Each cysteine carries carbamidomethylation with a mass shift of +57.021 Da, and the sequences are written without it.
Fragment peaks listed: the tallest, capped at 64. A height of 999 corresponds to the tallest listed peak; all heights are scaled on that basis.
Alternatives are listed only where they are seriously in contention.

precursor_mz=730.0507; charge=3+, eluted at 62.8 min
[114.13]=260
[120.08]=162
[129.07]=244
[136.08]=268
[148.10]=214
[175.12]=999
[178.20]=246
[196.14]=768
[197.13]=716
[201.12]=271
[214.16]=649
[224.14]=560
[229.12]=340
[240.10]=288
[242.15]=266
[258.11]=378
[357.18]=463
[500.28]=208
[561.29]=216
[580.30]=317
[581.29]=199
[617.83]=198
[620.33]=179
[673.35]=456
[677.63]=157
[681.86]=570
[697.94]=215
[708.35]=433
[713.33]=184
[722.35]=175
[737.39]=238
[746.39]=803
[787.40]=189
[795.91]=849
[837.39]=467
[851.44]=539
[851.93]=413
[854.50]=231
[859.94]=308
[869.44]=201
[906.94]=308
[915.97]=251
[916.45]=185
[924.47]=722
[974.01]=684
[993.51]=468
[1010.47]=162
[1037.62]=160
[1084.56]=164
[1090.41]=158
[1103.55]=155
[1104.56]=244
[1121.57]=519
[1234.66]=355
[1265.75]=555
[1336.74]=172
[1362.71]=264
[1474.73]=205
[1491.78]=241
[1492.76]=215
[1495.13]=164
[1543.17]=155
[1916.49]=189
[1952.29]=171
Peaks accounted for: imm(Y) = 136.08; y1 = 175.12; VE-CO internal = 201.12; a2 = 214.16; b2-H2O = 224.14; VE internal = 229.12; EQ-H2O internal = 240.10; b2 = 242.15; EQ internal = 258.11; VEQ internal = 357.18; y8(2+) = 561.29; b5-NH3 = 581.29; y9(2+) = 617.83; y10-NH3(2+) = 673.35; y10(2+) = 681.86; y5 = 708.35; y11-H2O(2+) = 737.39; y11(2+) = 746.39; y12-NH3(2+) = 787.40; y12(2+) = 795.91; y6 = 837.39; y13-NH3(2+) = 851.44; y13(2+) = 859.94; y14-NH3(2+) = 915.97; y14(2+) = 924.47; y15(2+) = 974.01; y7 = 993.51; y8-H2O = 1103.55; y8-NH3 = 1104.56; y8 = 1121.57; y9 = 1234.66; y10 = 1362.71; y11-NH3 = 1474.73; y11 = 1491.78
What it could be:
1. QLVEQVEQIQK[+28.0313]EQNYQR 90%
Chemical formula: C94H154N28O32 | Error: +0.9 ppm | Explained intensity: 65% | Bonds covered: 12 of 16 | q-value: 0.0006

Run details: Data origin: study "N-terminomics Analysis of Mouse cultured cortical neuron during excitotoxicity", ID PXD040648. Taxon: Mus musculus. The enzyme used for digestion was trypsin. Mass spectrometer: LTQ Orbitrap. Fragmentation method: HCD.